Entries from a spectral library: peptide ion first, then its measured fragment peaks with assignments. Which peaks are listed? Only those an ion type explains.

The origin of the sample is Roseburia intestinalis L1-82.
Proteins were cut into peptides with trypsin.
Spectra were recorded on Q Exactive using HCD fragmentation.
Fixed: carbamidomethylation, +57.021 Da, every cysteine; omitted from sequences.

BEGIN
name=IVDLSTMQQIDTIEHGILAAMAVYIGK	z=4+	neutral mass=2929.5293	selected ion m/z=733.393
m/z|intensité [%]|attribution
201.123|59|internal-LS
203.084|16|internal-AM
204.134|95|y2
213.159|52|b2
229.118|33|internal-DL
257.123|15|internal-QQ
260.106|19|internal-MQ
263.138|17|internal-VY
317.218|60|y3
328.186|100|b3
334.175|27|internal-AVY
413.275|16|a4
441.270|28|b4
480.281|80|y4
579.349|43|y5
611.340|29|b6-H2O
629.350|15|b6
650.387|66|y6
781.427|40|y7
852.464|35|y8
901.476|32|y17++
923.500|30|y9
958.023|21|y18++
1013.539|13|y19-NH3++
1022.054|15|y19++
1036.586|26|y10
1206.693|22|y12
END
ID confidence: very strong, 99%

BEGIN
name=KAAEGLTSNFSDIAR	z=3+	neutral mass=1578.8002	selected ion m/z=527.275
m/z|intensité [%]|attribution
120.081|93|immonium F
175.119|30|y1
189.087|7|internal-TS
202.082|13|internal-SN
229.129|11|y2-NH3
246.156|21|y2
258.108|6|internal-AEG
359.240|50|y3
400.218|8|b4
457.240|19|b5
474.267|63|y4
542.330|10|a6
561.299|100|y5
570.324|36|b6
653.361|11|b7-H2O
671.371|12|b7
708.367|36|y6
740.392|8|b8-H2O
758.402|9|b8
805.378|11|y7-NH3
822.408|16|y7
854.436|7|b9-H2O
872.446|22|b9
892.413|10|y8-NH3
909.441|10|y8
END
ID confidence: very strong, 99%

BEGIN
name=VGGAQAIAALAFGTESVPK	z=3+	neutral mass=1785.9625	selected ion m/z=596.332
m/z|intensité [%]|attribution
129.102|29|a2
130.086|8|y1-NH3
147.113|15|y1
157.133|9|internal-AI-CO
185.128|11|internal-AI
200.103|6|internal-AQ
226.155|14|y2-H2O
244.165|100|y2
256.165|8|internal-AIA
327.202|7|internal-AIAA
396.187|7|b5-NH3
413.214|6|b5
423.721|6|y8-H2O++
430.265|9|y4
484.251|18|b6
660.355|11|y6
668.373|21|b8
717.377|40|y7
739.409|38|b9
852.495|10|b10
864.447|31|y8
935.483|17|y9
END
ID confidence: very strong, 99%